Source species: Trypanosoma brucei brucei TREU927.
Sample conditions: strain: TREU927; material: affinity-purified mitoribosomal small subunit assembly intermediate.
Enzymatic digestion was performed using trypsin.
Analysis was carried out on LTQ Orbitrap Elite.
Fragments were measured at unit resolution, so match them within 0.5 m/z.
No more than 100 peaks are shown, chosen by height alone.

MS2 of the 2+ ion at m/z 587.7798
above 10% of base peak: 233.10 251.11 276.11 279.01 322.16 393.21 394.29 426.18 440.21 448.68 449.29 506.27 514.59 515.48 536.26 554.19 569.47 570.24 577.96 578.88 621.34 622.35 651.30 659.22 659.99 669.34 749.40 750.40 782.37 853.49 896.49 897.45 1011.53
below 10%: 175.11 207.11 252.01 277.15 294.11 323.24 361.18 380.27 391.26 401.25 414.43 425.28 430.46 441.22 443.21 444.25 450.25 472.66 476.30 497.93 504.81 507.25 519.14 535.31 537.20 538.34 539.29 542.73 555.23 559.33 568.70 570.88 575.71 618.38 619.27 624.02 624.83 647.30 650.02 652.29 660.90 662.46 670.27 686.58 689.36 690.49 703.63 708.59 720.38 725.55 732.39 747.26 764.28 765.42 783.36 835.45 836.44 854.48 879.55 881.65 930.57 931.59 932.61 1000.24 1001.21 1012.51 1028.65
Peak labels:
175.11,y1
251.11,a2
279.01,b2
322.16,y2
393.21,y3
394.29,y3 isotope
426.18,b3
448.68,y7 2+
506.27,y4
507.25,y4 isotope
536.26,b4-H2O
554.19,b4
555.23,b4 isotope
578.88,prec-H2O 2+
621.34,y5
622.35,y5 isotope
651.30,b5-H2O
669.34,b5
670.27,b5 isotope
732.39,y6-NH3
749.40,y6
750.40,y6 isotope
764.28,b6-H2O
782.37,b6
783.36,b6 isotope
835.45,b7-H2O
836.44,b7-NH3
853.49,b7
854.48,b7 isotope
896.49,y7
897.45,y7 isotope
1011.53,y8
1012.51,y8 isotope
Interpretation: YDFQDLAFR
Chance of being right: 99%
Modified residues: none
Molecular formula: C55H75N13O16
Calculated mass: 1173.5455 Da
Precursor mass error: -0.4 ppm
Matched intensity: 65%
Cleavages seen: 8 of 8
Protein match: Uncharacterized protein (Tb10.26.0600, Q389K5)
Residues: 106-114
Organism: Trypanosoma brucei
Order not fixed by the main ion series: none